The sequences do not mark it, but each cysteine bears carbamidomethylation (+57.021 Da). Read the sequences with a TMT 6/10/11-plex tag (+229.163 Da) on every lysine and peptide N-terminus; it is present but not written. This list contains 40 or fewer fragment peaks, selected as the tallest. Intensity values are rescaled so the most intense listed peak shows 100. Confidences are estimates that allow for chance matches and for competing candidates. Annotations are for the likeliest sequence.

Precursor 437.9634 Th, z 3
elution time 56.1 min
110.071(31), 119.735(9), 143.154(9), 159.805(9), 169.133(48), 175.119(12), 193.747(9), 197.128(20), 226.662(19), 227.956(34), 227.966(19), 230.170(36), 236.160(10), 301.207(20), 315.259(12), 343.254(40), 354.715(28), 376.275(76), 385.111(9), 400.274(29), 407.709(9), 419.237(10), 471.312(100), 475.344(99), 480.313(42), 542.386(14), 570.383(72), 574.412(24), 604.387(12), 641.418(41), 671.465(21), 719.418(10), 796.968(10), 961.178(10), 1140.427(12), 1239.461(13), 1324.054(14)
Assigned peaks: y1 376.275; y2 475.344; y3 574.412; y4 671.465; b1 301.207; b2 400.274; b3 471.312; b4 570.383; b5 641.418; a4 542.386; internal PV-CO 169.133; internal PV 197.128; tag ion 230.170
Interpretation: AVAVAPVVK
How sure: near certain, 99%
PTMs: only the fixed ones | Molecular formula: C56[13C]8H112N12[15N]2O14 | Precursor error: -0.6 ppm | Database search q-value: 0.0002 | Measured neutral mass: 1310.868 Da

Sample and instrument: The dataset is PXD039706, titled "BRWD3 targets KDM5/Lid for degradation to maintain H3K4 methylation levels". The sample derives from Drosophila melanogaster. Recorded for this sample: material: embryos; time: 18-24 h after egg laying; extract: anti-HA immunoprecipitation; mixed conditions: BRWD3-HA IP and Oregon-R control IP, 3 replicates each. Protein cleavage by trypsin. Mass spectrometer Orbitrap Fusion, fragmentation HCD.